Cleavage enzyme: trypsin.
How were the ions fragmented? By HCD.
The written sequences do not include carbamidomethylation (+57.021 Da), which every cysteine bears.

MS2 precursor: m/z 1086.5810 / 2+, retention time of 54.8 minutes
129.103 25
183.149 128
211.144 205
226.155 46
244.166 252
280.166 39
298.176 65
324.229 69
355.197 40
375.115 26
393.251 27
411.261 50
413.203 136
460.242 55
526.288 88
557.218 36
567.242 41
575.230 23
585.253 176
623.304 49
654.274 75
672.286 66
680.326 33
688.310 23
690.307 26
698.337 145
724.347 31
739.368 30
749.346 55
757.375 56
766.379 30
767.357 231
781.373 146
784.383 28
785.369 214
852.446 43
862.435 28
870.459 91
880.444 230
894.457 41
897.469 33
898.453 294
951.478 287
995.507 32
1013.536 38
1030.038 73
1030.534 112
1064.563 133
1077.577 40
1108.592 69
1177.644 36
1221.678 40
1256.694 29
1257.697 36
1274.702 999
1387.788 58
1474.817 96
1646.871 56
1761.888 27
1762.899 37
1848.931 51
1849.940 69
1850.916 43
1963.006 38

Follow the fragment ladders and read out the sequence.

The precursor is at m/z 1086.5810, its charge is 2+, and its neutral mass is 2171.147 Da.

y series (read from the C-terminus; start 19.018, water plus a proton):
y2 244.166: +225.148 = perhaps K + P (order unknown)
y4 460.242: +216.076 = perhaps D + T, or E + S (order unknown)
y5 623.304: +163.062 = Y
y6 724.347: +101.043 = T
y7 781.373: +57.026 = G
y8 894.457: +113.084 = L/I
y9 951.478: +57.021 = G
y10 1064.563: +113.085 = L/I
y11 1177.644: +113.081 = L/I
y12 1274.702: +97.058 = P
y13 1387.788: +113.086 = L/I
y14 1474.817: +87.029 = S
y16 1646.871: +172.054 = perhaps D + G (order unknown)
y17 1761.888: +115.017 = D
y18 1848.931: +87.043 = S
Difference between MH+ and the last y ion: 323.22 = an unassigned stretch

The b series is read from the N-terminus and starts from a proton (1.007):
b2 211.144: +210.137 = perhaps L/I + P (order unknown)
b3 324.229: +113.085 = L/I
b4 411.261: +87.032 = S
b5 526.288: +115.027 = D
b7 698.337: +172.049 = perhaps D + G (order unknown)
b8 785.369: +87.032 = S
b9 898.453: +113.084 = L/I
b10 995.507: +97.054 = P
b11 1108.592: +113.085 = L/I
b12 1221.678: +113.086 = L/I

What the steps support is {210.137}LSD{172.049}SLPLLGLGTY{216.076}{225.148}; they leave the rest open. L = Leu or Ile.

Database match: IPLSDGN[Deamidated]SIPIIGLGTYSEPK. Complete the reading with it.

- IP: calculated 210.137, observed 210.137
- GN[Deamidated]: calculated 172.048, observed 172.049
- SE: calculated 216.075, observed 216.076
- PK: calculated 225.148, observed 225.148
Its calculated mass is 2171.136 Da, and the precursor gives 2171.147.

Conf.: 99%
Fragment matches: y2 244.166, y4 460.242, y5 623.304, y6 724.347, y7 781.373, y8 894.457, y9 951.478, y10 1064.563, y11 1177.644, y12 1274.702, y13 1387.788, y14 1474.817, y16 1646.871, y17 1761.888, y18 1848.931, y20++ 1030.038, b2 211.144, b3 324.229, b4 411.261, b5 526.288, b7 698.337, b8 785.369, b9 898.453, b10 995.507, b11 1108.592, b12 1221.678, y1-H2O 129.103, y2-H2O 226.155, y3-H2O 355.197, y12-H2O 1256.694, b4-H2O 393.251, b7-H2O 680.326, b8-H2O 767.357, b9-H2O 880.444, a2 183.149, a8 757.375, a9 870.459, p-H2O++ 1077.577, int PLS-H2O 280.166, int PLS 298.176, int SDGN[Deamidated] 375.115, int PLSD 413.203, int PLSDGN[Deamidated] 585.253, y20++ M+1 1030.534, y12-H2O M+1 1257.697, y17 M+1 1762.899, y18 M+1 1849.940